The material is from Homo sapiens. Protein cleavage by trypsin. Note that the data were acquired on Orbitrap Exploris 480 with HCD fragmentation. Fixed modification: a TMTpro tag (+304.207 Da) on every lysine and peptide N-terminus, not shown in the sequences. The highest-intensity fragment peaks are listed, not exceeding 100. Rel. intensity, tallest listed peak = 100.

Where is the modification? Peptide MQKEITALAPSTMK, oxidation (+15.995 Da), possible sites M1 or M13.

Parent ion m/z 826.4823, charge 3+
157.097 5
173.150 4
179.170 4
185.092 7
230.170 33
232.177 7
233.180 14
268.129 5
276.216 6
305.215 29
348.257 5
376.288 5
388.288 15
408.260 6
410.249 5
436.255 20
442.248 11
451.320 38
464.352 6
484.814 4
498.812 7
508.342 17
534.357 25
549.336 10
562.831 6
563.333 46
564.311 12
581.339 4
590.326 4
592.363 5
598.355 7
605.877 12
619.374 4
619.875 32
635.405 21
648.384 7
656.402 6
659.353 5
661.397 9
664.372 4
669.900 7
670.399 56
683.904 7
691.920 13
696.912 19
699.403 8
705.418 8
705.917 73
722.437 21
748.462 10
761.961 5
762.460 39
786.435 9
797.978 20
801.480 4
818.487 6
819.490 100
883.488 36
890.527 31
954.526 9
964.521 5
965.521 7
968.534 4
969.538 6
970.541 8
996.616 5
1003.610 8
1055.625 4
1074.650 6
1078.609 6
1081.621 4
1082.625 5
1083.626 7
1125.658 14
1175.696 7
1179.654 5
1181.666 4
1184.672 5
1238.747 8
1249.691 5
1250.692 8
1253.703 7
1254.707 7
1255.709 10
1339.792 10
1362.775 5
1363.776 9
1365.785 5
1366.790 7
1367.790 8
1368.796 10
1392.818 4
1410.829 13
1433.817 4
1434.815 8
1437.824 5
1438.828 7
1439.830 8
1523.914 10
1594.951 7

There is a fit between b4^2 at 563.333, b6^2 at 670.399 and b7^2 at 705.917 and M13, and none between b4^2 at 563.333, b6^2 at 670.399 and b7^2 at 705.917 and M1. The modification is assigned to M13: MQKEITALAPSTM(+15.99)K.

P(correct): 0.99
Fragment matches:
mz,ion
157.097,PS-CO internal
185.092,PS internal
305.215,whole tag
408.260,a1
410.249,y5-CH4SO^2
436.255,b1
442.248,y5^2
451.320,y1
498.812,b3^2
534.357,y2-CH4SO
563.333,b4^2
564.311,b2
598.355,y2
619.875,b5^2
635.405,y3-CH4SO
661.397,b6-H2O^2
670.399,b6^2
696.912,b7-H2O^2
699.403,y3
705.917,b7^2
722.437,y4-CH4SO
762.460,b8^2
786.435,y4
797.978,b9^2
819.490,y5-CH4SO
883.488,y5
890.527,y6-CH4SO
954.526,y6
996.616,b3
1003.610,y7-CH4SO
1074.650,y8-CH4SO
1125.658,b4
1175.696,y9-CH4SO
1238.747,b5
1339.792,b6
1392.818,b7-H2O
1410.829,b7
1523.914,b8
1594.951,b9